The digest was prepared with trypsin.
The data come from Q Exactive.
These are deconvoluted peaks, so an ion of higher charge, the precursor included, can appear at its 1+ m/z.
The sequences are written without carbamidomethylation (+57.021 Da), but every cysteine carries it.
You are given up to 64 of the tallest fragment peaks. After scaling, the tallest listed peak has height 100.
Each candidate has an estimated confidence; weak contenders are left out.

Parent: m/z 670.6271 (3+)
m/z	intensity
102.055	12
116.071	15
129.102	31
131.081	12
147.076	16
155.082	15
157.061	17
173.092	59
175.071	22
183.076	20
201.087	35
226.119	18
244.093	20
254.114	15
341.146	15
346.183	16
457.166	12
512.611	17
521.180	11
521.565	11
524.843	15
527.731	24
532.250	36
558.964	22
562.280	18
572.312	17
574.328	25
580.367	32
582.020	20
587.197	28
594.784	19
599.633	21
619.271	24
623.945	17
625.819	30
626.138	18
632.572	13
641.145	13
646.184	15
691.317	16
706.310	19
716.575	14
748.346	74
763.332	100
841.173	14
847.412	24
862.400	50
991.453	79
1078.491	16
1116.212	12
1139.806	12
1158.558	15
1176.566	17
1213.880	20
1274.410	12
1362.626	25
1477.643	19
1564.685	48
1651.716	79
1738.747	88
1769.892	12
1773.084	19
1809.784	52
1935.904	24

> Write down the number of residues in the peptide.
Its length is 21 residues.

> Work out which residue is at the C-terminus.
Arginine (R).

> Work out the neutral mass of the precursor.
The expression (m/z − 1.00728) × 3 evaluates to 2008.859 Da.

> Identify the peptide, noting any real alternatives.
EAASSSDADGKEVGSSGEGNR
ID confidence: 99%

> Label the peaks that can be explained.
346.183 [y_3], 532.250 [y_5], 706.310 [y_7], 763.332 [y_8], 862.400 [y_9], 991.453 [y_10], 1176.566 [y_12], 1362.626 [y_14], 1477.643 [y_15], 1564.685 [y_16], 1651.716 [y_17], 1738.747 [y_18], 1809.784 [y_19], 201.087 [b_2], 1158.558 [y_12-H2O], 183.076 [b_2-H2O], 254.114 [b_3-H2O], 341.146 [b_4-H2O], 102.055 [a_1], 173.092 [a_2], 147.076 [int(SS-CO)], 157.061 [int(SS-H2O)], 175.071 [int(SS)], 244.093 [int(ADG)]